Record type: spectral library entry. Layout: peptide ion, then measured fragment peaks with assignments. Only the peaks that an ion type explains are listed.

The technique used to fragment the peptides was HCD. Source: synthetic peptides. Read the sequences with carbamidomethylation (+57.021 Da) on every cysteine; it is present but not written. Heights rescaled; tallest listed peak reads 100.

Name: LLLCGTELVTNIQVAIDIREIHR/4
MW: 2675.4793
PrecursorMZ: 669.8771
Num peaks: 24
199.180 16 a2
201.122 8 internal VT
227.175 21 b2
412.248 8 y6^2
526.304 9 y8^2
559.985 23 y14^3
561.826 22 y9^2
611.356 30 y10^2
665.383 15 parent-H2O^4
665.622 50 parent-NH3^4
665.872 66 parent-NH3^4 M+1
675.386 100 y11^2
731.929 27 y12^2
787.405 20 b7
788.947 30 y13^2
817.443 11 y21^3
830.957 13 y14-NH3^2
831.456 16 y14-NH3^2 M+1
839.473 60 y14^2
880.489 11 y15-NH3^2
889.003 10 y15^2
889.504 12 y15^2 M+1
900.492 29 b8
999.547 15 b9
Probability: 99%

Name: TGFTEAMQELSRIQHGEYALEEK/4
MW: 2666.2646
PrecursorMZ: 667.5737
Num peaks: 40
120.081 35 immonium F
131.082 8 a2
147.113 2 y1
159.077 19 b2
221.129 3 internal FT-CO
231.098 2 internal TE
249.123 4 internal FT
258.145 2 y2-H2O
276.156 6 y2
306.145 18 b3
389.183 4 b4-H2O
407.193 7 b4
518.226 3 b5-H2O
536.234 3 b5
538.255 3 y9^2
591.289 2 y20^4
607.274 3 b6
628.057 19 y21^4
628.307 22 y21^4 M+1
628.558 20 y21^4 M+2
643.995 5 y16^3
663.071 40 parent-H2O^4
663.322 56 parent-NH3^4
663.572 54 parent-NH3^4 M+1
687.674 13 y17^3
711.353 30 y18^3
752.381 2 y6
754.368 45 y19^3
780.391 4 y13^2
788.051 100 y20^3
836.944 2 y14^2
837.073 44 y21^3
856.080 25 y22^3
901.456 3 y15^2
901.962 4 y15^2 M+1
938.448 3 y8
965.489 3 y16^2
965.987 4 y16^2 M+1
1066.525 2 y18^2
1075.503 2 y9
Probability: 99%